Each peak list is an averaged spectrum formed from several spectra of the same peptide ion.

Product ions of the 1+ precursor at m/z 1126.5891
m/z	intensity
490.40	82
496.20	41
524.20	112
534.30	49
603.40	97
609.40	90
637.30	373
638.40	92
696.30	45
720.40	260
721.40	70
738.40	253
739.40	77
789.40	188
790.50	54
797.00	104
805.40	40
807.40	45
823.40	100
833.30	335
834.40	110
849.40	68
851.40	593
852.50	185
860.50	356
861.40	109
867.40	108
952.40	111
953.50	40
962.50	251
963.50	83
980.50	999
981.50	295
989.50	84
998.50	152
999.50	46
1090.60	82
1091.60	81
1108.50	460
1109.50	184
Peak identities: y4 at 490.40, y5 +I at 603.40, y6 +W at 789.40, y7 +A at 860.50, y8 +E at 989.50, b4 at 524.20, b5 +I at 637.30, b6 +T at 738.40, b7 +L at 851.40, b8 +E at 980.50, b6-H2O at 720.40, b7-H2O at 833.30, b8-H2O at 962.50, a4 at 496.20, a5 at 609.40, a7 at 823.40, a8 at 952.40, prec-H2O at 1108.50, b5 iso1 at 638.40, b6-H2O iso1 at 721.40, b6 iso1 at 739.40, y6 iso1 at 790.50, b7-H2O iso1 at 834.40, b7 iso1 at 852.50, y7 iso1 at 861.40, b8-H2O iso1 at 963.50, b8 iso1 at 981.50
Proposed peptides:
* HEAWITLEK (0.99)
Calculated monoisotopic mass: 1125.5819 Da; Backbone bonds with an ion: 8 of 8; Protein match: Small ribosomal subunit protein bS1 (rpsA, P0AG67); Position in protein: 92-100; Organism: Escherichia coli; Residues the ladder does not order: none

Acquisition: Species: Escherichia coli. Fragmentation | CID. Fragment tolerance: 0.5 m/z.